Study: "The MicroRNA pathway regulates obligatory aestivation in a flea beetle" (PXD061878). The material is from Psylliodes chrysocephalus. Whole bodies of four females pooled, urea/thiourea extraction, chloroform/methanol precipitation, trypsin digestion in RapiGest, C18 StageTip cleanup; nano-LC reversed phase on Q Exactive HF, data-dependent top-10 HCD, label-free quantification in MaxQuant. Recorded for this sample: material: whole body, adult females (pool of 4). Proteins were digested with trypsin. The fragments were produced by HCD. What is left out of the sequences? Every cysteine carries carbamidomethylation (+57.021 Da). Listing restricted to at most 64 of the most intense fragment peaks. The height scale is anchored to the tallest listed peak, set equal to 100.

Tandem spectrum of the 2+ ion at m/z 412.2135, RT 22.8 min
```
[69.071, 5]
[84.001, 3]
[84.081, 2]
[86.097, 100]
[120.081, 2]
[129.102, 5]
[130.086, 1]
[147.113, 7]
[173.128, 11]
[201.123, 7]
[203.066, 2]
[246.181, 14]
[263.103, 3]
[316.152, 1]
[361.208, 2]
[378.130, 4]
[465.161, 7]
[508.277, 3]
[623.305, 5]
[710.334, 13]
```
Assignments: y1 147.11, y2 246.18, y3 361.21, y4 508.28, y5 623.31, y6 710.33, b2 201.12, b3 316.15, y1-H2O 129.10, y1-NH3 130.09, a2 173.13, internal SD 203.07, internal DF 263.10, internal DFD 378.13, internal SDFD 465.16, immonium K-NH3 84.08, immonium L/I 86.10, immonium F 120.08
Call: ISDFDVK (confidence 0.99)
Elemental formula: C37H58N8O13; Organism: Psylliodes chrysocephalus; Precursor neutral mass: 822.412 Da